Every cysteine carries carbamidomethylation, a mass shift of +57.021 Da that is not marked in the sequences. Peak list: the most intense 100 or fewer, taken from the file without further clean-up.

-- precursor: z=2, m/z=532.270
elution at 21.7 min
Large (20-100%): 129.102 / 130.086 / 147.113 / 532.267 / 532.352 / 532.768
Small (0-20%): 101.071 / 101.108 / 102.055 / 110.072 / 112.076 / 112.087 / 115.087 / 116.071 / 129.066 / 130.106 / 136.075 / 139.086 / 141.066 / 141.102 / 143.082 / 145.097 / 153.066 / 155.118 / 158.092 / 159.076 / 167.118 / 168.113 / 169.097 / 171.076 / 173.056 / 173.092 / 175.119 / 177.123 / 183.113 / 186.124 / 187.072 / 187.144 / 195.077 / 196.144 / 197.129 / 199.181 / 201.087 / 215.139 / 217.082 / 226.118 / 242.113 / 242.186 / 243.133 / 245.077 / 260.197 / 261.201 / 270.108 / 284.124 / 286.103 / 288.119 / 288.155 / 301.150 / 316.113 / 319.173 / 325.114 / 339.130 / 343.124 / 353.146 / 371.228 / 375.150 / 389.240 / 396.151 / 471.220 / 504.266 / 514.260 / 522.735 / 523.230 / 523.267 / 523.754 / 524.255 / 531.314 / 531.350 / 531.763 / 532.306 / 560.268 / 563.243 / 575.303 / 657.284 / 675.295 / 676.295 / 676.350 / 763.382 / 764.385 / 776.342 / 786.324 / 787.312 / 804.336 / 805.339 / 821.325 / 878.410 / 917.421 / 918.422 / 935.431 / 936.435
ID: KGDSTADELK (near certain, 99%)
Chemical formula: C43H74N12O19
Bonds covered: 9 of 9
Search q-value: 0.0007
From protein: 60S ribosomal protein L13 (bma-rpl-13, A0A1S0T0D4)
Species: Brugia malayi
Ions assigned: 101.11 -> a1; 102.06 -> imm E; 129.10 -> y1-18; 130.09 -> y1-17; 130.11 -> y1-18 M+1; 145.10 -> int. TA-28; 147.11 -> y1; 159.08 -> int. AD-28; 168.11 -> b2-18; 169.10 -> b2-17; 173.06 -> int. GD; 173.09 -> int. TA; 186.12 -> b2; 187.07 -> int. AD; 215.14 -> int. EL-28; 217.08 -> int. DE-28; 242.19 -> y2-18; 243.13 -> int. EL; 245.08 -> int. DE; 260.20 -> y2; 261.20 -> y2 M+1; 270.11 -> int. TAD-18; 284.12 -> b3-17; 288.12 -> int. TAD; 288.16 -> y5^2+; 301.15 -> b3; 316.11 -> int. ADE; 371.23 -> y3-18; 375.15 -> int. DSTA; 389.24 -> y3; 471.22 -> b5-18; 504.27 -> y4; 523.75 -> parent-17^2+; 524.26 -> parent-17^2+ M+1; 532.27 -> parent^2+; 532.77 -> parent^2+ M+1; 560.27 -> b6; 575.30 -> y5; 657.28 -> b7-18; 675.30 -> b7; 676.30 -> b7 M+1; 676.35 -> y6; 763.38 -> y7; 764.39 -> y7 M+1; 776.34 -> a8; 786.32 -> b8-18; 787.31 -> b8-17; 804.34 -> b8; 805.34 -> b8 M+1; 878.41 -> y8; 917.42 -> b9; 918.42 -> b9 M+1; 935.43 -> y9; 936.44 -> y9 M+1

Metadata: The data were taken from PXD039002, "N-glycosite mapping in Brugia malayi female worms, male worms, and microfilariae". The sample material stems from Brugia malayi. Recorded for this sample: material: microfilariae; time: microfilariae; treatment: PNGase F deglycosylation in 18O water; extract: total tryptic peptides (no enrichment). Proteolytic enzyme: trypsin. Instrument: Q Exactive (fragmentation by HCD).